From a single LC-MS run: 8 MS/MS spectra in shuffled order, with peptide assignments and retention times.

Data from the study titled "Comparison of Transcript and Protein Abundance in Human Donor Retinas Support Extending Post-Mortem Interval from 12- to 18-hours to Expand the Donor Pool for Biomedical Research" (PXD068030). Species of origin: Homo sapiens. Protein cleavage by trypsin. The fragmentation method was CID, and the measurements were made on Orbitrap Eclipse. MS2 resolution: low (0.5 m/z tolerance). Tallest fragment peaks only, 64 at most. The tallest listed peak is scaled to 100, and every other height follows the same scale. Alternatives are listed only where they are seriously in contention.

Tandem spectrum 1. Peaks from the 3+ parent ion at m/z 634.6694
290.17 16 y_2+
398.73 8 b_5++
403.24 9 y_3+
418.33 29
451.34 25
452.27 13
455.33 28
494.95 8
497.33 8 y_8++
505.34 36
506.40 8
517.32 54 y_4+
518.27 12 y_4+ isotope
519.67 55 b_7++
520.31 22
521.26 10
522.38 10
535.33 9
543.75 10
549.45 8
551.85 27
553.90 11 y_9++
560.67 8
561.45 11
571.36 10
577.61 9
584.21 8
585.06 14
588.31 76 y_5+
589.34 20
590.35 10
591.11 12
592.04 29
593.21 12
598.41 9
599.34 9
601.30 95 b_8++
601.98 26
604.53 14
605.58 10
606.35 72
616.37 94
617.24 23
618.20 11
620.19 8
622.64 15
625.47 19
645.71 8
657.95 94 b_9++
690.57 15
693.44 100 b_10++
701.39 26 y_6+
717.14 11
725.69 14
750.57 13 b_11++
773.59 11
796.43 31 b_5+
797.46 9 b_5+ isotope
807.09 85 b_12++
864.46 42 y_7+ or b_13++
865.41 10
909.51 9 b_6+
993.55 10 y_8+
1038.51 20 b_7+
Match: [+304.2071]-FSEGALEYLANLDR
Estimated confidence: very strong
RT (min): 91.1

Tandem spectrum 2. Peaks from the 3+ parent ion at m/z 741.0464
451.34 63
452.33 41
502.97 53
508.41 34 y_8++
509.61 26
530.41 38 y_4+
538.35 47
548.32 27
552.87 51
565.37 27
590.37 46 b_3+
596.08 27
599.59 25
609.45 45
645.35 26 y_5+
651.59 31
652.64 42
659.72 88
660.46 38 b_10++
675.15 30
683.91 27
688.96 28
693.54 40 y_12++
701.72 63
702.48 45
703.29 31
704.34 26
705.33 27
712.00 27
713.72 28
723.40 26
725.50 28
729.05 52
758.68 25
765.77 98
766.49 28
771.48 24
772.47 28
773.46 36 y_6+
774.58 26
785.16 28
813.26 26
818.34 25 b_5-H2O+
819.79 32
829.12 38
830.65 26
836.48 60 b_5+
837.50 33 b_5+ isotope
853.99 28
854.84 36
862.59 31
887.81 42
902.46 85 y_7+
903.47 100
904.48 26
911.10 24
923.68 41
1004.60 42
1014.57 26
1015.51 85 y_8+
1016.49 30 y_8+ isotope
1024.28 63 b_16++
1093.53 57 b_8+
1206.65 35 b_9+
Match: [+304.2071]-LGDMDLSGILEQDAFHR
Estimated confidence: very strong
RT (min): 85.5

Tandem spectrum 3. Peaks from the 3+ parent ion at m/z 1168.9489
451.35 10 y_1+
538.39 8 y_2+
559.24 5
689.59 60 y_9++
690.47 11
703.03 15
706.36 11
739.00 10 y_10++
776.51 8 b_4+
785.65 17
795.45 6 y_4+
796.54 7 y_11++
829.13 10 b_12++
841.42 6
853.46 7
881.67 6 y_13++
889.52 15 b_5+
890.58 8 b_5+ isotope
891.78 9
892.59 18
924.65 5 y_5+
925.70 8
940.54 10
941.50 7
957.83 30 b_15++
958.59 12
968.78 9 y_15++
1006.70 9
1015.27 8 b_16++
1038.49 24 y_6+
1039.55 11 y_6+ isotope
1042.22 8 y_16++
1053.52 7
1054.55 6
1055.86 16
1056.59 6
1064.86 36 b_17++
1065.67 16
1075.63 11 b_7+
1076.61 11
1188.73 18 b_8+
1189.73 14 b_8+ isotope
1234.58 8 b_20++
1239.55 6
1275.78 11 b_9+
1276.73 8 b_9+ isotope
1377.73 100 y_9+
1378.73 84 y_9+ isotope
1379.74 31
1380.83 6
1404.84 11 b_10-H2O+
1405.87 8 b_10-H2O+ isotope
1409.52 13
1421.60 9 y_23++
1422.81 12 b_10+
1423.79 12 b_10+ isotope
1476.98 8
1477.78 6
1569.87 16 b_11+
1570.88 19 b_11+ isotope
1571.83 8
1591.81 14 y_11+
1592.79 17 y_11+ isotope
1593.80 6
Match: [+304.2071]-QTELLGELSFFSSGIDVPEINEEQSK[+304.2071]
Estimated confidence: very strong
RT (min): 105.4

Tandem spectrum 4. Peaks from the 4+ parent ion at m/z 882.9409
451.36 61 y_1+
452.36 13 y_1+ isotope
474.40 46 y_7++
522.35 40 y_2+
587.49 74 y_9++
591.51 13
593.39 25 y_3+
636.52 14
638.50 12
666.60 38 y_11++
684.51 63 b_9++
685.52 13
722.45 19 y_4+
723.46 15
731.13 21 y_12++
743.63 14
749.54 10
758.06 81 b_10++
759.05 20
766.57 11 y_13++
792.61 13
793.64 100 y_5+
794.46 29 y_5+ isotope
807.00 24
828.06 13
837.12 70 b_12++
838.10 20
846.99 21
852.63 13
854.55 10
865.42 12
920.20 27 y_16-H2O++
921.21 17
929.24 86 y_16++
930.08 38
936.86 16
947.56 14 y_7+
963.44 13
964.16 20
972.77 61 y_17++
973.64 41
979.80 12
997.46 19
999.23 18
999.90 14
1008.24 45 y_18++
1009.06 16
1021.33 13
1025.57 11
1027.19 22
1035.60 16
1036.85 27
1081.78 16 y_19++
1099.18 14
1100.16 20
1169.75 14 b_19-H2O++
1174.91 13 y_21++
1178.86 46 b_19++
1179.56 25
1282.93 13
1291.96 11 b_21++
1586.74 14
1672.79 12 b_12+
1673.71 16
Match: [+304.2071]-WNSNDFIDAFASPVEAEGTPEPGAEAAK[+304.2071]
Estimated confidence: very strong
RT (min): 91.8

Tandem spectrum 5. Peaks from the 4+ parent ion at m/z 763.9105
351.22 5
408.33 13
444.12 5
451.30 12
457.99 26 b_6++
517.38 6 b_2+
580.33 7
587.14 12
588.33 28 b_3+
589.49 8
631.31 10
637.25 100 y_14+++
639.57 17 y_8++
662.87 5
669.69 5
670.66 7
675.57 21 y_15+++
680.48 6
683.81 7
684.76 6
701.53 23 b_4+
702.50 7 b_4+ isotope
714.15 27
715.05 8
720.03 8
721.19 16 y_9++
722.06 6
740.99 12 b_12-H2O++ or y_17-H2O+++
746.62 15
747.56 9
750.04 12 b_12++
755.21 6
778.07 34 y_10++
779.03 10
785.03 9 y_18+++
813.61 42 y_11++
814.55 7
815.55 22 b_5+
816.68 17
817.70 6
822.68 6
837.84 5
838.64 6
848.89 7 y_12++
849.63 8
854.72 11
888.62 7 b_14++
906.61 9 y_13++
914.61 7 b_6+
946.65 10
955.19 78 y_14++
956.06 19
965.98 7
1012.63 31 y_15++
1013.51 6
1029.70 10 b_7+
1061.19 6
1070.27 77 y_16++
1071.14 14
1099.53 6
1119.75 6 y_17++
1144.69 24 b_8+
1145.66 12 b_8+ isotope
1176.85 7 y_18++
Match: [+304.2071]-VIAINVDDPDAANYNDINDVK[+304.2071]R
Estimated confidence: very strong
RT (min): 66.7

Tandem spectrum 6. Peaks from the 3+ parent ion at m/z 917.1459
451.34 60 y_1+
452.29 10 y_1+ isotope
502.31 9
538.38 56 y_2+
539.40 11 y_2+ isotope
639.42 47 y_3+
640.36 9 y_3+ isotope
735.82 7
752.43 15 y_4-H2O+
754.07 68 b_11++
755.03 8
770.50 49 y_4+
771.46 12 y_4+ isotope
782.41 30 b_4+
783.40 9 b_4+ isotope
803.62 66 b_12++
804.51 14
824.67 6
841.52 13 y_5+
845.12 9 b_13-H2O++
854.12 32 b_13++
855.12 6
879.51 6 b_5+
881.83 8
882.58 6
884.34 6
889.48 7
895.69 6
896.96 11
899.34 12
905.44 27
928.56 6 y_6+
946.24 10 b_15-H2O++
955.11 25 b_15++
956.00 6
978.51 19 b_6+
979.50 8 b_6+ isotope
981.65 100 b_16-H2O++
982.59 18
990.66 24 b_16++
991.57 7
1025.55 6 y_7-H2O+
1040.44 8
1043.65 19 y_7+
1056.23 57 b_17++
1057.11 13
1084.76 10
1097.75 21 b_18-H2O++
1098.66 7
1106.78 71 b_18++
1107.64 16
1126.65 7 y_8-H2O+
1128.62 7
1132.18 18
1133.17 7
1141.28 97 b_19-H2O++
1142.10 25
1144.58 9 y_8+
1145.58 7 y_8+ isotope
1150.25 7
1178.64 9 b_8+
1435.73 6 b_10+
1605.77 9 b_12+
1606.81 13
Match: [+304.2071]-QDSFPVSLEQAVTDSAMTSK[+304.2071]
Estimated confidence: very strong
RT (min): 85.4

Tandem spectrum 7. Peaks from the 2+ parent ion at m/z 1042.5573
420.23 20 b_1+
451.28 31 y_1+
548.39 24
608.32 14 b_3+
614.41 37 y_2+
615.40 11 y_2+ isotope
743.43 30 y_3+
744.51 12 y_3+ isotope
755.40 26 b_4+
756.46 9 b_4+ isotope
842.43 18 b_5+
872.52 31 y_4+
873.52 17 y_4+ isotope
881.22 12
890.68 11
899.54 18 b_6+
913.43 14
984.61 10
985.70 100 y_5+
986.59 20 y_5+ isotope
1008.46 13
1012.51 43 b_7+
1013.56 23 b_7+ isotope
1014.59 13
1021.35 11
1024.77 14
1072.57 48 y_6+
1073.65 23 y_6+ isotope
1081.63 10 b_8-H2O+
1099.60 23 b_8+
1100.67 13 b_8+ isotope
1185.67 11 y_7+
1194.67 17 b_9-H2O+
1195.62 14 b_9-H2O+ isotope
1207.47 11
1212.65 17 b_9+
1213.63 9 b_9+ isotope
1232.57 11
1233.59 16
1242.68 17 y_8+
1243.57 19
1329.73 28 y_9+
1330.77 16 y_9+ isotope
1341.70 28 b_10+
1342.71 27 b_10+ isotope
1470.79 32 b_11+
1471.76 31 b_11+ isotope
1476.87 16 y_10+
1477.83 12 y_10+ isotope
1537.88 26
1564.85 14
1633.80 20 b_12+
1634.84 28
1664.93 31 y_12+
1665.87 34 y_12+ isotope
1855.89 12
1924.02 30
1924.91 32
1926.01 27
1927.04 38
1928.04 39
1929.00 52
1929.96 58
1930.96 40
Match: [+304.2071]-DTSFSGLSLEEYK[+304.2071]
Estimated confidence: very strong
RT (min): 71.6

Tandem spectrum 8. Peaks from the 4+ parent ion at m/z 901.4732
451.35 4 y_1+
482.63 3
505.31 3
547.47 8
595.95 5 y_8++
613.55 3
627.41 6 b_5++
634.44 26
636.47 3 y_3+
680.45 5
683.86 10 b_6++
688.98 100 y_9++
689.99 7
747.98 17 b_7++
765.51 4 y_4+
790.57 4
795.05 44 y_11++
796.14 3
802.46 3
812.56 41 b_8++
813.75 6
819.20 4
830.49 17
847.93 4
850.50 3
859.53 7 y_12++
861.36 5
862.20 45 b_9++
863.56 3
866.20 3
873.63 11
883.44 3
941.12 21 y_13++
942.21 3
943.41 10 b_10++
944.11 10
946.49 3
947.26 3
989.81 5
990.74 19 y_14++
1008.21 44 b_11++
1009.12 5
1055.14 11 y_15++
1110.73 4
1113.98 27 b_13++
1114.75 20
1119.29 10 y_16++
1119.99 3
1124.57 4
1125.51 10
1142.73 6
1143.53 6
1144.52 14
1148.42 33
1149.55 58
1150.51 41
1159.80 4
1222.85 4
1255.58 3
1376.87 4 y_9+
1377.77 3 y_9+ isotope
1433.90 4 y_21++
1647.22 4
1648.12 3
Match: [+304.2071]-K[+304.2071]LNEC[+57.0215]LQEVYEPDWPGRDEANK[+304.2071]
Estimated confidence: very strong
RT (min): 65.7